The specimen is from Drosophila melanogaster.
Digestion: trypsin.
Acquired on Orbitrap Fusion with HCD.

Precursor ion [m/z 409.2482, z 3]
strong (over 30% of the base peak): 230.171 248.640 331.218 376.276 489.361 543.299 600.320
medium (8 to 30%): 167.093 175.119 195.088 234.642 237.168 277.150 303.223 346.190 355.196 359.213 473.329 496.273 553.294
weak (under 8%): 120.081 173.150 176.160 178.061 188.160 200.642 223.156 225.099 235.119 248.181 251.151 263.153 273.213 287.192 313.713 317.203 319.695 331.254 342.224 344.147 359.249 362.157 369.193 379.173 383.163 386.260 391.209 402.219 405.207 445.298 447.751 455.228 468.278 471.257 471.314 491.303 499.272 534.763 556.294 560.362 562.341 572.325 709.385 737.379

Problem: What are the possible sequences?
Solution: [TMT6plex]-TPDGHIK[TMT6plex], very strong

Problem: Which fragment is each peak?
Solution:
* 376.276 = y1
* 230.171 = cleaved tag
* 600.320 = b4
* 489.361 = y2
* 543.299 = b3
* 331.218 = b1
* 195.088 = internal GH
* 303.223 = a1
* 167.093 = internal GH-CO
* 223.156 = internal HI-CO
* 313.713 = y3^2
* 709.385 = a5
* 737.379 = b5
* 572.325 = a4
* 359.249 = y1-NH3
* 251.151 = internal HI
* 369.193 = b5^2
* 342.224 = y4^2

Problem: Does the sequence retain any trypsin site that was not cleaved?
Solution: Zero.

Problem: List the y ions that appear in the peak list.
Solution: y1, y2, y3 and y4.

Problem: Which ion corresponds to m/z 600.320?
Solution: m/z 600.320 represents b4, namely the first 4 residues (TPDG), charge 1+.